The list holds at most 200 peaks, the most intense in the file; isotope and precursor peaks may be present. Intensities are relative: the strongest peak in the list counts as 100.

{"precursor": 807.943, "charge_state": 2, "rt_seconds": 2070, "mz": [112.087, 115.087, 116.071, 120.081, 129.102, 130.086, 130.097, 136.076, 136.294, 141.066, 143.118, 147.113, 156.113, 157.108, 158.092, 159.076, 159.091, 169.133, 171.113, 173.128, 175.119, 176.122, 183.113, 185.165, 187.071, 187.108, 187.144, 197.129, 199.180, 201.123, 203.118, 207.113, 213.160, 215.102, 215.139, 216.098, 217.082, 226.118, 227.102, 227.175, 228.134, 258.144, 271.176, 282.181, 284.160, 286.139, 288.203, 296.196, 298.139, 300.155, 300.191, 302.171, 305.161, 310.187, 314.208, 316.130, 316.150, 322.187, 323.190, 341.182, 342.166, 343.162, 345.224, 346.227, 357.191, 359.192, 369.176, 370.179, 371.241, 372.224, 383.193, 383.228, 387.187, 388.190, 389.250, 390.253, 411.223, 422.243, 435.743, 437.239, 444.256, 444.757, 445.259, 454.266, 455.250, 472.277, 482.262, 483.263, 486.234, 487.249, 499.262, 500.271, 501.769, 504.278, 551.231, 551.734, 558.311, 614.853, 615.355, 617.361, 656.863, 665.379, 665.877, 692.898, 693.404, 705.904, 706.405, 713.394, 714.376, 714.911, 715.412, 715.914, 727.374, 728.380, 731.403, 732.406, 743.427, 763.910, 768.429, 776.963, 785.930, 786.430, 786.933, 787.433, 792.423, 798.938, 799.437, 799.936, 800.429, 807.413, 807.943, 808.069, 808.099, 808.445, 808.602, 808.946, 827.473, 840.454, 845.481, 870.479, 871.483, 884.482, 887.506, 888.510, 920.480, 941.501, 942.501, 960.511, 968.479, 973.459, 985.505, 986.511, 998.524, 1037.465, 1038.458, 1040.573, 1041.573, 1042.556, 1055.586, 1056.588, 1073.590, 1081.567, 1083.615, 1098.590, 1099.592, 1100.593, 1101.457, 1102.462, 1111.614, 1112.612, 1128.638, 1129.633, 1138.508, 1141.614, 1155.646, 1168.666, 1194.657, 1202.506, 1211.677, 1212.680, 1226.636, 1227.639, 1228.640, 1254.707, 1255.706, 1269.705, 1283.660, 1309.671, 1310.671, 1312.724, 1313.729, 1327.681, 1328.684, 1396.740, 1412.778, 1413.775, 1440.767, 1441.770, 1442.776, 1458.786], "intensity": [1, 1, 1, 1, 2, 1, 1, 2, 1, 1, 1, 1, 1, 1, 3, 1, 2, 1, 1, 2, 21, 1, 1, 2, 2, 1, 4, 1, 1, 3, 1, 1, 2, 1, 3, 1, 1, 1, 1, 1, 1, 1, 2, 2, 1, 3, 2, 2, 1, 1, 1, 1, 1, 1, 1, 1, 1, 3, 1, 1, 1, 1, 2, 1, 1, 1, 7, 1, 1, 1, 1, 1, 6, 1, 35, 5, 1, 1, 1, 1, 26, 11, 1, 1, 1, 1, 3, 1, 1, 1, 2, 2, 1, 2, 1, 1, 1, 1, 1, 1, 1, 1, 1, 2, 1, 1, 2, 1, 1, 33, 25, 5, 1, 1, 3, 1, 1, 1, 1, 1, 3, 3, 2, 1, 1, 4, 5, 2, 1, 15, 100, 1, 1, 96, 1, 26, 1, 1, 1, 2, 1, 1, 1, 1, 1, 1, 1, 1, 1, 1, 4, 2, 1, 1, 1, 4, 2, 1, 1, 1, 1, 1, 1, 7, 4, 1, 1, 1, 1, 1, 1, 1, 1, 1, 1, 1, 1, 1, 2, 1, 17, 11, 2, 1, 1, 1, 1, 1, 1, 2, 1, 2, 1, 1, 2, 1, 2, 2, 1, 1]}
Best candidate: ADVTILDRNLDTLR (99%)
Elemental formula: C68H119N21O24
Monoisotopic mass: 1613.8737 Da
Bond coverage: 12 of 13
Species: Aliivibrio salmonicida
Precursor neutral mass: 1613.871 Da
Order taken from the database: A1-D2
Peak annotations:
175.119  y1+
288.203  y2+
389.250  y3+
504.278  y4+
617.361  y5+
731.403  y6+
887.506  y7+
444.256  y7++
501.769  y8++
558.311  y9++
614.853  y10++
665.379  y11++
714.911  y12++
187.071  b2+
286.139  b3+
387.187  b4+
884.482  b8+
998.524  b9+
1111.614  b10+
1226.636  b11+
1327.681  b12+
1440.767  b13+
157.108  y1-H2O+
158.092  y1-NH3+
271.176  y2-NH3+
371.241  y3-H2O+
372.224  y3-NH3+
487.249  y4-NH3+
713.394  y6-H2O+
714.376  y6-NH3+
870.479  y7-NH3+
435.743  y7-NH3++
985.505  y8-NH3+
1098.590  y9-NH3+
1211.677  y10-NH3+
1312.724  y11-NH3+
656.863  y11-NH3++
705.904  y12-H2O++
706.405  y12-NH3++
763.910  y13-NH3++
369.176  b4-H2O+
482.262  b5-H2O+
1309.671  b12-H2O+
159.076  a2+
258.144  a3+
359.192  a4+
1083.615  a10+
1412.778  a13+
798.938  precursor-H2O++
799.437  precursor-NH3++
807.943  precursor++
173.128  internal VT-CO
183.113  internal VT-H2O
187.108  internal DV-CO
187.144  internal TI-CO
197.129  internal TI-H2O
199.180  internal IL-CO
201.123  internal VT
215.102  internal DV
215.139  internal TI
217.082  internal DT
227.175  internal IL
228.134  internal NL
296.196  internal VTI-H2O
298.139  internal DVT-H2O
314.208  internal VTI
316.150  internal DVT
343.162  internal NLD
499.262  internal LDRN
112.087  immonium R-NH3
176.122  y1+ iso1
370.179  b4-H2O+ iso1
388.190  b4+ iso1
390.253  y3+ iso1
444.757  y7++ iso1
445.259  y7++ iso2
483.263  b5-H2O+ iso1
615.355  y10++ iso1
665.877  y11++ iso1
715.412  y12++ iso1
715.914  y12++ iso2
732.406  y6+ iso1
799.936  precursor-NH3++ iso1
808.445  precursor++ iso1
808.946  precursor++ iso2
871.483  y7-NH3+ iso1
888.510  y7+ iso1
986.511  y8-NH3+ iso1
1099.592  y9-NH3+ iso1
1100.593  y9-NH3+ iso2
1112.612  b10+ iso1
1212.680  y10-NH3+ iso1
1227.639  b11+ iso1
1228.640  b11+ iso2
1310.671  b12-H2O+ iso1
1313.729  y11-NH3+ iso1
1328.684  b12+ iso1
1413.775  a13+ iso1
1441.770  b13+ iso1
1442.776  b13+ iso2

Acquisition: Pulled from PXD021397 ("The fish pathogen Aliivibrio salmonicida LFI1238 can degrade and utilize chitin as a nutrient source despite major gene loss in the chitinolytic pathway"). Sample source (organism): Aliivibrio salmonicida LFI1238. Sample details: strain: LFI1238; medium: minimal medium with 1% beta-chitin as sole carbon source; time: mid-exponential phase. Digestion was done with trypsin. Acquisition details: instrument Q Exactive, fragmentation HCD.